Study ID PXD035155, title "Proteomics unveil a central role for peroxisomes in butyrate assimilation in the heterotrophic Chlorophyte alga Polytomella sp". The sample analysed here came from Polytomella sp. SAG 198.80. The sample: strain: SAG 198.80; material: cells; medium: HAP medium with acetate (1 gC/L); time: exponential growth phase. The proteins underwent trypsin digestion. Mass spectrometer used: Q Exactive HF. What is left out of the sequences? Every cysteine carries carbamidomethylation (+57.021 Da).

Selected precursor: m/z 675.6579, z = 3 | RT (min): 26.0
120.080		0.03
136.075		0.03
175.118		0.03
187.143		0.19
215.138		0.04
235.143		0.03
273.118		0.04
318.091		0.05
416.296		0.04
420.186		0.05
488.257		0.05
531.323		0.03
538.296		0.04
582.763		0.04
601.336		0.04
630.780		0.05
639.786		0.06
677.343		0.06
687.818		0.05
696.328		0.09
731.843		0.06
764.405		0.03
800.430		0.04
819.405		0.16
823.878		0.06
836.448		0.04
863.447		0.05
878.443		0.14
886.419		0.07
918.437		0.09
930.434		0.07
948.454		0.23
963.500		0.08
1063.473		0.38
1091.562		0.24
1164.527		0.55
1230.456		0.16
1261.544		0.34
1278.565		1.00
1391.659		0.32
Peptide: TIFSNALNTDECQDLKR (confidence 99%)
Modified residues: only the fixed ones
Elemental formula: C84H137N25O31S
Calculated mass: 2023.9633 Da
Error: -5.6 ppm
Intensity explained: 76%
Precursor neutral mass: 2023.952 Da
Ions assigned:
120.080		0.03 [imm. F]
136.075		0.03 [none]
175.118		0.03 [y1]
187.143		0.19 [a2]
215.138		0.04 [b2]
235.143		0.03 [none]
273.118		0.04 [internal SNA]
318.091		0.05 [none]
416.296		0.04 [y3]
420.186		0.05 [internal FSNA]
488.257		0.05 [none]
531.323		0.03 [y4]
538.296		0.04 [none]
582.763		0.04 [y9++]
601.336		0.04 [none]
630.780		0.05 [y10-H2O++]
639.786		0.06 [y10++]
677.343		0.06 [none]
687.818		0.05 [y11-NH3++]
696.328		0.09 [y11++]
731.843		0.06 [y12++]
764.405		0.03 [none]
800.430		0.04 [none]
819.405		0.16 [y6]
823.878		0.06 [y14-NH3++]
836.448		0.04 [none]
863.447		0.05 [none]
878.443		0.14 [none]
886.419		0.07 [none]
918.437		0.09 [none]
930.434		0.07 [y7-H2O]
948.454		0.23 [y7]
963.500		0.08 [none]
1063.473		0.38 [y8]
1091.562		0.24 [none]
1164.527		0.55 [y9]
1230.456		0.16 [none]
1261.544		0.34 [y10-NH3]
1278.565		1.00 [y10]
1391.659		0.32 [y11]